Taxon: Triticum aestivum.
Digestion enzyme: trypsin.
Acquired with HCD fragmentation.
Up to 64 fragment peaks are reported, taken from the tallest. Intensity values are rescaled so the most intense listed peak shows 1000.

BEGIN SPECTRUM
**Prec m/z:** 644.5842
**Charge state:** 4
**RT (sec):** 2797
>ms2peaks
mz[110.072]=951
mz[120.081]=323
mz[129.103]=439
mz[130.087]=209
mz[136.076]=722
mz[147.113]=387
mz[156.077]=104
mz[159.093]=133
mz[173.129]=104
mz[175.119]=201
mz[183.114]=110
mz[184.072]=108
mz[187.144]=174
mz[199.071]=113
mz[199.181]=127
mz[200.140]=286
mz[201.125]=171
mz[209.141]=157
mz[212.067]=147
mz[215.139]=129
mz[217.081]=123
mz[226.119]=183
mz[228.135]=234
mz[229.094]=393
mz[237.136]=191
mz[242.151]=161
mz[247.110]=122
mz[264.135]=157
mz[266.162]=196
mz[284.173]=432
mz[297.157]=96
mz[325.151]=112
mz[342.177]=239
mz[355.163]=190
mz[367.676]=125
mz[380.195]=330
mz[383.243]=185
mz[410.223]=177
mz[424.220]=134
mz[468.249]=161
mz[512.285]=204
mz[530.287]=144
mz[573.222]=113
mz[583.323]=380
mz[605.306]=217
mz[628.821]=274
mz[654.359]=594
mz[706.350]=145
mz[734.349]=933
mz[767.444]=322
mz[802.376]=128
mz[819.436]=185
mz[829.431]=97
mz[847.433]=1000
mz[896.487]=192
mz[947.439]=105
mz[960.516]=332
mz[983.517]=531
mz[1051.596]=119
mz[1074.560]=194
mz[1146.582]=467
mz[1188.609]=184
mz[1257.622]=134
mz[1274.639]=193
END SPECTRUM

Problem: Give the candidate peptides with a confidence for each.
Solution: IEHPQELINNIQYSELAAEVHK, 99%

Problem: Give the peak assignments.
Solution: H immonium (110.072), y1-18 (129.103), y1-17 (130.087), Y immonium (136.076), y1 (147.113), int. SE-18 (199.071), int. IN-28 (200.140), int. VH-28 (209.141), a2 (215.139), int. SE (217.081), int. PQ (226.119), int. IN (228.135), int. NN (229.094), int. VH (237.136), int. IQ (242.151), y2-18 (266.162), y2 (284.173), int. INN (342.177), int. PQE (355.163), b6^2 (367.676), b3 (380.195), y3 (383.243), b7^2 (424.220), int. PQEL (468.249), y4 (512.285), y5 (583.323), b5 (605.306), y11-18^2 (628.821), y6 (654.359), a6 (706.350), b6 (734.349), y7 (767.444), a7 (819.436), b7 (847.433), y8 (896.487), b8 (960.516), y9 (983.517), b9 (1074.560), y10 (1146.582), b10 (1188.609), y11-17 (1257.622), y11 (1274.639)

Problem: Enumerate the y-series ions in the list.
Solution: y1, y2, y3, y4, y5, y6, y7, y8, y9, y10 and y11.

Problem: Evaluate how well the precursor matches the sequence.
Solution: Calculated m/z: 644.5842; error: 0.0 ppm.